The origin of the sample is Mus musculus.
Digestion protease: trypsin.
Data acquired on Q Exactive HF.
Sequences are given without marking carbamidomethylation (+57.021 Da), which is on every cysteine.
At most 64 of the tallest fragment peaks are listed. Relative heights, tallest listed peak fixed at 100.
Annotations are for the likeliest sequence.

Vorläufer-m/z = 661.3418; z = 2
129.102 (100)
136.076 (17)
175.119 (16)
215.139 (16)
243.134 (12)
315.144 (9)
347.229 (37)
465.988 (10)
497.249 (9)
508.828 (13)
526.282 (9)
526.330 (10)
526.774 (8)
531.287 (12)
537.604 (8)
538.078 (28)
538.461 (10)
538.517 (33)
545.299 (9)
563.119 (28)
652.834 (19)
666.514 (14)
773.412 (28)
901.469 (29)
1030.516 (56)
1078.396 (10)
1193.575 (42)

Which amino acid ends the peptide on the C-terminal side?
Arginine [R].

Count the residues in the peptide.
Its length is 11 residues.

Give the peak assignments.
- y(1) +R, 175.119
- y(5), 531.287
- y(7) +IE, 773.412
- y(8) +Q, 901.469
- y(9) +E, 1030.516
- y(10) +Y, 1193.575
- immonium Y, 136.076

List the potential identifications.
KYEQIEEGAVR
Assignment confidence: very high
Runners-up: none close

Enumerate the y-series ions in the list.
y1, y5, y7, y8, y9 and y10.

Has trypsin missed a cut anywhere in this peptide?
Missed cleavages: 1; C-terminal to K1.

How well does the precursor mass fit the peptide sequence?
Calculated m/z: 661.3410; error: +1.3 ppm.

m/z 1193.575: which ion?
At m/z 1193.575: y(10), corresponding to the last 10 residues (YEQIEEGAVR), charge 1+.